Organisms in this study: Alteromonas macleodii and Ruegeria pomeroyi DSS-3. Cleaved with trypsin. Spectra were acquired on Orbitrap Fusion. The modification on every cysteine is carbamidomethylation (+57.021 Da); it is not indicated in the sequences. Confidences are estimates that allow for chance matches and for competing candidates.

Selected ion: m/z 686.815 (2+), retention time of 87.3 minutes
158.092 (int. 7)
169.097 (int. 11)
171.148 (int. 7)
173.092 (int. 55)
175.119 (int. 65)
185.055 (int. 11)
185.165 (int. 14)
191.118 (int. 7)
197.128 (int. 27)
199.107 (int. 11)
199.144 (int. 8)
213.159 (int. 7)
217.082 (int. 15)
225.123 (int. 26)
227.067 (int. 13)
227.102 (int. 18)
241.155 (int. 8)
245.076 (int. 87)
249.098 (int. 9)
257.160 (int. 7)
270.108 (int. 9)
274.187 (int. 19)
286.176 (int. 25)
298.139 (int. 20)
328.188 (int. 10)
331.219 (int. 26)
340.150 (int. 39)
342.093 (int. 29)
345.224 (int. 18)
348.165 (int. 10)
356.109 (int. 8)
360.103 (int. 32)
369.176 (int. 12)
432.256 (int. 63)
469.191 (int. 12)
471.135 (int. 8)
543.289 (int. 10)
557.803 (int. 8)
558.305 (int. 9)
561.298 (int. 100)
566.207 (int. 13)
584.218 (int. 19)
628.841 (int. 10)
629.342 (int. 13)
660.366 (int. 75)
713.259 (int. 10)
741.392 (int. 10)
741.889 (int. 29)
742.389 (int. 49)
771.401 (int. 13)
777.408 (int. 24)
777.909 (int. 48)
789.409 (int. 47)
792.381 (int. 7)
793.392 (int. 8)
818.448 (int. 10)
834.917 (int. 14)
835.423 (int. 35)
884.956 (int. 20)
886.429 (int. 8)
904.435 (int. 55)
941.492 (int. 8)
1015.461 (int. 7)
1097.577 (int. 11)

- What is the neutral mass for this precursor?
  It comes to 1371.615 Da, via (m/z − 1.00728) × 2.

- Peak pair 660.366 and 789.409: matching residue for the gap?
  Here the gap is 129.043, a match for glutamate (E) with its residue mass of 129.043.

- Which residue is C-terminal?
  R, that is, arginine.

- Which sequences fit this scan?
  {"[-17.0265]-QLDEDEVESAVR": "99%"}

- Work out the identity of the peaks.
  158.092 (y1-NH3) | 175.119 (y1) | 197.128 (a2) | 217.082 (internal ES) | 225.123 (b2) | 227.067 (internal DE-H2O) | 245.076 (internal DE) | 257.160 (y2-NH3) | 274.187 (y2) | 340.150 (b3) | 342.093 (internal DED-H2O) | 345.224 (y3) | 360.103 (internal DED) | 432.256 (y4) | 469.191 (b4) | 543.289 (y5-H2O) | 561.298 (y5) | 566.207 (b5-H2O) | 584.218 (b5) | 660.366 (y6) | 713.259 (b6) | 771.401 (y7-H2O) | 789.409 (y7) | 886.429 (y8-H2O) | 904.435 (y8) | 1015.461 (y9-H2O)

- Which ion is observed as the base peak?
  m/z 561.298 corresponds to y5, i.e. the last 5 residues (ESAVR), charge 1+.

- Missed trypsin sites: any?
  No site was missed.